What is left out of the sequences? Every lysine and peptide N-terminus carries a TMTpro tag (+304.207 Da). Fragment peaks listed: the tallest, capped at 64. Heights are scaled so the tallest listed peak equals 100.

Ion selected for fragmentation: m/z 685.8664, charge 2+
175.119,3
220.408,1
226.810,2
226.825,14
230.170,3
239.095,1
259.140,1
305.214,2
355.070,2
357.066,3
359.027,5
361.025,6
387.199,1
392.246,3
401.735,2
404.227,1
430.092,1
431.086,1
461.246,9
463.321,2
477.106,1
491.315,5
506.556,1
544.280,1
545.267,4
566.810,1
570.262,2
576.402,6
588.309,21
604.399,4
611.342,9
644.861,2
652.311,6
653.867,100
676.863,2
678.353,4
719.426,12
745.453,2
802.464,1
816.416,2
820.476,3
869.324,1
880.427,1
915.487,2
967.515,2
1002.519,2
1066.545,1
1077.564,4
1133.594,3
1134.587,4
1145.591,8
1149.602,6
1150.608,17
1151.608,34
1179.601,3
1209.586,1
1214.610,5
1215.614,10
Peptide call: SVIDTM[Oxidation]QTR
Match probability: 99%
Modified residues: oxidation on M6; Calculated monoisotopic mass: 1369.7196 Da; Precursor error: -1.0 ppm; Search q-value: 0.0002
Assigned peaks:
* 175.119 = y1
* 259.140 = y2-NH3
* 305.214 = tag ion
* 387.199 = y3-NH3
* 392.246 = b1
* 404.227 = y3
* 463.321 = a2
* 491.315 = b2
* 576.402 = a3
* 588.309 = y5-CH4SO
* 604.399 = b3
* 652.311 = y5
* 653.867 = parent-CH4SO^2
* 676.863 = parent-H2O^2
* 719.426 = b4
* 802.464 = b5-H2O
* 820.476 = b5
* 880.427 = y7
* 915.487 = y8-CH4SO
* 967.515 = b6
* 1077.564 = b7-H2O
* 1179.601 = b8-NH3

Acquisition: Proteins were cut into peptides with trypsin. Note that the instrument was Orbitrap Fusion Lumos.